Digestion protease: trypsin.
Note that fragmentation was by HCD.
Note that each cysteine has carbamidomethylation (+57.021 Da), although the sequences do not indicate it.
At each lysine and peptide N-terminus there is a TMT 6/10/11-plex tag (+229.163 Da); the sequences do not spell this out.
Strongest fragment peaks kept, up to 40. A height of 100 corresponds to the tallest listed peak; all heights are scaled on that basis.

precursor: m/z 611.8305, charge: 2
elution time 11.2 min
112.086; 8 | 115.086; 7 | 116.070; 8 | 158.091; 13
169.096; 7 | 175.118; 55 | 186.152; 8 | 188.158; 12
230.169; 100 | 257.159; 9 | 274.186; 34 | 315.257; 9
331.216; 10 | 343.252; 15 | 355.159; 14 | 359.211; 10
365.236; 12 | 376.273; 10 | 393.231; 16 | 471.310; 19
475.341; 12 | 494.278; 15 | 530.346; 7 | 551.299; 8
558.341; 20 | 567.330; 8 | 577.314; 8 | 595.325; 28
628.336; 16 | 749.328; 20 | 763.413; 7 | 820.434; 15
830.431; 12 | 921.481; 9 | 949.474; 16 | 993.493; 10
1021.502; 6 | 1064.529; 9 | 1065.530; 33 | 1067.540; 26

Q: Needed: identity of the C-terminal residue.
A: Arginine (R).

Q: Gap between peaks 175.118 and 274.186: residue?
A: The two peaks differ by 99.068; this matches valine (V), residue mass 99.068.

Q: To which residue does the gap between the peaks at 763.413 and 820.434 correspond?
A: They sit 57.021 apart, and that matches glycine (G) (residue mass 57.021).

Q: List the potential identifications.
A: YTTPAGEVR - 0.99

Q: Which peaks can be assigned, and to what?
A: {"112.086": "imm R-NH3", "158.091": "y1-NH3", "175.118": "y1", "230.169": "tag ion", "257.159": "y2-NH3", "274.186": "y2", "355.159": "int PAGE", "365.236": "a1", "393.231": "b1", "494.278": "b2", "567.330": "a3", "577.314": "b3-H2O", "595.325": "b3", "628.336": "y6", "763.413": "b5", "820.434": "b6", "830.431": "y8", "921.481": "a7", "949.474": "b7"}